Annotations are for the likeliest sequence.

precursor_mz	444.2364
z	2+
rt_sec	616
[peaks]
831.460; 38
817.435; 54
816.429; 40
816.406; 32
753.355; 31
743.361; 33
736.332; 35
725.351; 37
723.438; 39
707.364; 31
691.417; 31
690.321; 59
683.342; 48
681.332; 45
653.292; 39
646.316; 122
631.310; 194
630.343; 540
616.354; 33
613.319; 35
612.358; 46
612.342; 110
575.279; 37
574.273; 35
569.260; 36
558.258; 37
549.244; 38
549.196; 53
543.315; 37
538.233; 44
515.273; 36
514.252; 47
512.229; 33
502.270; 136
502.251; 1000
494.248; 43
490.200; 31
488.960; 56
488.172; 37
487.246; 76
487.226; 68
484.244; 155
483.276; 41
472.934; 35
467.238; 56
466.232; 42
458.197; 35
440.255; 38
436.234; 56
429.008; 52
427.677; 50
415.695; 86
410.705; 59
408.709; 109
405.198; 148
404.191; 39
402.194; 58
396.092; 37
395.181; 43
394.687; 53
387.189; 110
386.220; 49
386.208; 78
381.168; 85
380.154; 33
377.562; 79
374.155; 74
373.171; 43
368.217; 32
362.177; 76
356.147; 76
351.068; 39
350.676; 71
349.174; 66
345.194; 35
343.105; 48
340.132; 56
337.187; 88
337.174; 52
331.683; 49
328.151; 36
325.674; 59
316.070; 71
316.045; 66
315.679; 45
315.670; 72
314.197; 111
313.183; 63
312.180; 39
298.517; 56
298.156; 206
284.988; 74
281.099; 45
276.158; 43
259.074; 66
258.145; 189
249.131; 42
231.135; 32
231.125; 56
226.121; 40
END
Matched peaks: 258.145 -> y2-H2O; 276.158 -> y2; 315.679 -> y5++; 356.147 -> internal-PEE; 362.177 -> b6-H2O++; 386.220 -> b3; 387.189 -> y3-H2O; 405.198 -> y3; 408.709 -> y6++; 483.276 -> b4; 484.244 -> y4-H2O; 502.251 -> y4; 612.342 -> y5-H2O; 613.319 -> y5-NH3; 630.343 -> y5; 816.429 -> y6
Leading candidate: AWKPEEK (near certain)
Elemental formula: C41H62N10O12; Precursor mass error: +3.8 ppm; Intensity explained: 37%; Backbone bonds with an ion: 5 of 6; Observed mass: 886.458 Da; Residues whose order the peaks leave open: E6-K7

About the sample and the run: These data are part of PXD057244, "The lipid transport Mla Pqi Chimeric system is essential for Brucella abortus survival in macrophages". Source species: Brucella abortus. Experimental condition: material: cell lysate; extract: Strep-tag affinity pull-down of MpcA (MagStrep XT beads). Digestion: trypsin. Analysis was carried out on timsTOF Pro.